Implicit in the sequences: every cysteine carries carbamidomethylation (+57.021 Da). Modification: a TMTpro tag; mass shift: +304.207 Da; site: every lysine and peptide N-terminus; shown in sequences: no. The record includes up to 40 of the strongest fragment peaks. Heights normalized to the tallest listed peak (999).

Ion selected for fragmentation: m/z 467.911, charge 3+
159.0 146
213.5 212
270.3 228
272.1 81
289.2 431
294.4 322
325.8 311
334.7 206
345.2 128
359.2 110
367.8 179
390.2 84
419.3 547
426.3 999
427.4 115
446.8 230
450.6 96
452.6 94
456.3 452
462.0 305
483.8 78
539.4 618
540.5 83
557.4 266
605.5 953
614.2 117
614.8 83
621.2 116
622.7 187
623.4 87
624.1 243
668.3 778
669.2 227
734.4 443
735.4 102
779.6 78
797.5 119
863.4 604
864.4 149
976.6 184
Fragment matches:
159.0  imm W
270.3  y4^2+
272.1  y2-NH3
289.2  y2
325.8  y5-H2O^2+
334.7  y5^2+
367.8  b3^2+
390.2  y6-H2O^2+
419.3  b1
426.3  y3
427.4  y3 isotope
462.0  precursor-H2O^3+
539.4  y4
540.5  y4 isotope
557.4  b6^2+
605.5  b2 or b7-H2O^2+
614.2  b7^2+
668.3  y5
669.2  y5 isotope
734.4  b3
735.4  b3 isotope
779.6  y6-H2O
797.5  y6
863.4  b4
864.4  b4 isotope
976.6  b5
Top candidate: NWEELHNR
Confidence: 99%
PTMs: only the fixed ones; Chemical formula: C55[13C]7H93N17[15N]2O18; Monoisotopic mass: 1400.7122 Da; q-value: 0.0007; Taxon: Mus musculus; Neutral mass: 1400.711 Da

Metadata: Origin (species): Mus musculus. Sample details: material: retina; mixed conditions: nine mouse strains at 4, 12 and 18 months, both sexes, plus pooled carrier channel. Protease used: trypsin. Fragment spectra were generated by CID and measured on Orbitrap Eclipse. Fragment masses are of low resolution, good to about 0.5 m/z.